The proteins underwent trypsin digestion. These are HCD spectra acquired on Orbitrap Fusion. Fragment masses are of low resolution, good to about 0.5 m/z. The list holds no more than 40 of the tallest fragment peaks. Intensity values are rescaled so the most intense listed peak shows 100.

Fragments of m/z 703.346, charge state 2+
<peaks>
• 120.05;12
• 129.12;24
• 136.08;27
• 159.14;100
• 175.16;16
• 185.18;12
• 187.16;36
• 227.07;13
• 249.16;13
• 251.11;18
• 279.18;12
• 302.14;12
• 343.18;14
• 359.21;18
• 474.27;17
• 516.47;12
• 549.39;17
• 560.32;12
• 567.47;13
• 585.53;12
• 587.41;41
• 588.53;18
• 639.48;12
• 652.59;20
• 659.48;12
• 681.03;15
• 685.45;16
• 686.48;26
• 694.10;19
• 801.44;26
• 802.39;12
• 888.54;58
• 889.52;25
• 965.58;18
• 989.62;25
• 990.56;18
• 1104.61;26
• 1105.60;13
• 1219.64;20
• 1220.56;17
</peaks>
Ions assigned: 175.16 = y1+; 359.21 = y3+; 474.27 = y4+; 587.41 = y5+; 686.48 = y6+; 888.54 = y8+; 989.62 = y9+; 1104.61 = y10+; 1219.64 = y11+; 187.16 = b2+; 302.14 = b3+; 159.14 = a2+; 801.44 = y7+ or b8-H2O+; 588.53 = y5+ isotope; 889.52 = y8+ isotope; 990.56 = y9+ isotope; 1105.60 = y10+ isotope; 1220.56 = y11+ isotope
Peptide candidates:
1. SVDDTSDVIDALR: high
PTMs: none; Monoisotopic mass: 1404.6733 Da; Share of listed intensity explained: 60%; Bond coverage: 9 of 12; Observed mass: 1404.677 Da